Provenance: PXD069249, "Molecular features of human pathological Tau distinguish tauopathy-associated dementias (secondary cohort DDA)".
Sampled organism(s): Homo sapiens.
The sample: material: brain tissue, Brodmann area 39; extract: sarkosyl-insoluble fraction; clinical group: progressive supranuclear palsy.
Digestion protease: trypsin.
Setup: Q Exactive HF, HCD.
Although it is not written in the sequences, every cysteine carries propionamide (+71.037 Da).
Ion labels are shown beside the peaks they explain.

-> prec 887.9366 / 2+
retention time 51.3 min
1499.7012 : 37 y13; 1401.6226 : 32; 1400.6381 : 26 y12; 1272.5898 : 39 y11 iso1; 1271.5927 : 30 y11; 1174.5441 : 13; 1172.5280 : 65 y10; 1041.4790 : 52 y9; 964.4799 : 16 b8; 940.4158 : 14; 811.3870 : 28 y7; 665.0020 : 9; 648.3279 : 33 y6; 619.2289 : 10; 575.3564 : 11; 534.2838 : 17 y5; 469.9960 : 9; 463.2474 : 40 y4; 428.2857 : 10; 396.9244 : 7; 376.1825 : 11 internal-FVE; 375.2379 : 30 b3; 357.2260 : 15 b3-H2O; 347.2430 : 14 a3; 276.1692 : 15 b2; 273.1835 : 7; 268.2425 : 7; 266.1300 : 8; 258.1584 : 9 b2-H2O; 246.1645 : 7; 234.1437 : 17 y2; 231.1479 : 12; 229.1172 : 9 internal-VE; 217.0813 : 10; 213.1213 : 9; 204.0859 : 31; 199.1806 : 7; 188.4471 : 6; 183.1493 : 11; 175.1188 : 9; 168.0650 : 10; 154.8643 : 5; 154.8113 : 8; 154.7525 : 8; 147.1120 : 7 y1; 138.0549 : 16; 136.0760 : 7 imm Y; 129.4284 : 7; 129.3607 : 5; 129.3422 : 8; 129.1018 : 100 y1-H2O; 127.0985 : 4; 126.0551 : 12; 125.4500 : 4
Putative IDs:
  KFVEVMTEYNATQSK, probability 0.99
Mods: none; Formula: C78H123N19O26S; Theoretical neutral mass: 1773.8607 Da; Precursor mass error: -1.2 ppm; Intensity explained: 65%; Backbone bonds with an ion: 11 of 14; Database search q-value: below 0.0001; Taxon: Homo sapiens; Precursor neutral mass: 1773.859 Da; Stretches of unproven order: K1-F2, T7-E8, T12-Q13